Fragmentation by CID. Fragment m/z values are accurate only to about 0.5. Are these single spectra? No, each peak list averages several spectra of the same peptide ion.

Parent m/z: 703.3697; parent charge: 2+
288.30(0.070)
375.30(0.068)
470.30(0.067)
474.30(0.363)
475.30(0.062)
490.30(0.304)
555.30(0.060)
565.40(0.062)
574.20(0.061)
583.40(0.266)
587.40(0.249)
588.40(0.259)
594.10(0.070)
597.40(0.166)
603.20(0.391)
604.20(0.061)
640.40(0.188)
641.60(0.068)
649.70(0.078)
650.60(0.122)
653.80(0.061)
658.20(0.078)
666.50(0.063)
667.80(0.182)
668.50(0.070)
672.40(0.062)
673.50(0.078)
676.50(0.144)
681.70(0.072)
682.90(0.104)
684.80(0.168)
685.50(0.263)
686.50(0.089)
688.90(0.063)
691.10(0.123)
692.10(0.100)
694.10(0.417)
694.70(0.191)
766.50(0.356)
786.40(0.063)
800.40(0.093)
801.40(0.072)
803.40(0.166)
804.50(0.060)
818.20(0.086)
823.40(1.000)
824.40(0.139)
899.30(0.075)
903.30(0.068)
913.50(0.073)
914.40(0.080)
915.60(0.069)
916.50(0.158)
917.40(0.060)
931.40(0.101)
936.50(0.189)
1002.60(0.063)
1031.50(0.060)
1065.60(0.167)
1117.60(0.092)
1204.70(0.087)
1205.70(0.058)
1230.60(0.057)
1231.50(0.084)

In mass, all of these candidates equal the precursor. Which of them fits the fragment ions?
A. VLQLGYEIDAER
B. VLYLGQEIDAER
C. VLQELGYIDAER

Select C (VLQELGYIDAER).

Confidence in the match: very strong
Fragment matches: 375.30 y3; 490.30 y4; 603.20 y5; 766.50 y6; 823.40 y7; 936.50 y8; 1065.60 y9; 597.40 y10²⁺; 653.80 y11²⁺; 470.30 b4; 583.40 b5; 640.40 b6; 803.40 b7; 916.50 b8; 1031.50 b9; 1231.50 b11; 588.40 y10-H2O²⁺; 565.40 b5-H2O; 786.40 b7-NH3; 555.30 a5; 694.10 parent-H2O²⁺; 604.20 y5+i; 641.60 b6+i; 804.50 b7+i; 824.40 y7+i; 917.40 b8+i